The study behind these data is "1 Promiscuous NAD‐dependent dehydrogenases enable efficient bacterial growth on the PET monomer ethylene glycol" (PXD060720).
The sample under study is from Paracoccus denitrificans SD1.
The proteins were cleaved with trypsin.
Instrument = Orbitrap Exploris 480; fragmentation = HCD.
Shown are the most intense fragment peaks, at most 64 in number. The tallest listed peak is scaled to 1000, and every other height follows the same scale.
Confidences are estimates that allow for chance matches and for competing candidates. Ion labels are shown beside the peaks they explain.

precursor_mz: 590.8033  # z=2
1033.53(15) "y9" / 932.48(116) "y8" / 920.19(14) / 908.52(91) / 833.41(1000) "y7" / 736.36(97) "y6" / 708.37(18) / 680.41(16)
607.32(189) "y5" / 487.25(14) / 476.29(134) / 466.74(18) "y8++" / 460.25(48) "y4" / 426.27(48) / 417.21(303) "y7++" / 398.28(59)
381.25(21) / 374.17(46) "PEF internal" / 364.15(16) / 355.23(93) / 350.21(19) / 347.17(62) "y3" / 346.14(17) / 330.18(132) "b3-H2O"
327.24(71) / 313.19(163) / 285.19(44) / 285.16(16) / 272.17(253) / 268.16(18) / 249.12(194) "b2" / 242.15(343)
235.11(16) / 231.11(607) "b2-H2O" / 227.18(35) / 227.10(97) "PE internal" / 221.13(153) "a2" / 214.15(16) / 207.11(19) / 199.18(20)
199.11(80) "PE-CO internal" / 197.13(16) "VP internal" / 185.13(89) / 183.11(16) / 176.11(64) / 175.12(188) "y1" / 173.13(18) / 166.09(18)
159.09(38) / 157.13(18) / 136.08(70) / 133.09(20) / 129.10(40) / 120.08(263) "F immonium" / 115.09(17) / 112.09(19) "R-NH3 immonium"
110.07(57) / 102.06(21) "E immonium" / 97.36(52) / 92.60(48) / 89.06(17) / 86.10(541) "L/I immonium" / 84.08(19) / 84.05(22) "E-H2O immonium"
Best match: FTVPEFIGDR
ID confidence: 0.99
Modifications: none; Elemental formula: C55H81N13O16; Calculated mass: 1179.5924 Da; Matched intensity: 66%; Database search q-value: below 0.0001; From protein: Na+/solute symporter (Pden_4552, A1BAS1); Taxon: Paracoccus denitrificans; Residues the ladder does not order: G8-D9